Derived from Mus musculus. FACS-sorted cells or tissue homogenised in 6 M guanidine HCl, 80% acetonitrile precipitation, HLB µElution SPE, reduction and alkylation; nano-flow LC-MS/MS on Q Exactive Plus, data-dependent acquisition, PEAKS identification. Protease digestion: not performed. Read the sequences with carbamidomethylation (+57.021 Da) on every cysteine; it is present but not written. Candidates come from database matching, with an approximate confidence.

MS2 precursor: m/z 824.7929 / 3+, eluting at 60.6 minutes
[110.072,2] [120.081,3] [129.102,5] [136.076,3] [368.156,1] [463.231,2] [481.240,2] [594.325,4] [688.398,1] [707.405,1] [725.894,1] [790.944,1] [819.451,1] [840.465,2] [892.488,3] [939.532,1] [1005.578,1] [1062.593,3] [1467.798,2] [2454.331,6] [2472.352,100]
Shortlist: {"[Acetyl]-SSSRPVALVTGANKGIGFAITRDL": "90%"}
Chemical formula: C108H182N32O34 | Monoisotopic mass: 2471.3496 Da | Error: +2.9 ppm | Backbone bonds with an ion: 7 of 23 | Protein match: Carbonyl reductase [NADPH] 1 (Cbr1, P48758) | Position in protein: 2-25 | Stretches of unproven order: S1-L8, T10-K14, A19-L24
Explained peaks: 2472.35: precursor | 1062.59: y10 | 892.49: y8 | 120.08: Imm-F | 1467.80: b15 | 840.47: b8 | 819.45: b17++ | 790.94: b16++ | 688.40: y6 | 939.53: b9 | 725.89: b15-NH3++ | 1005.58: y9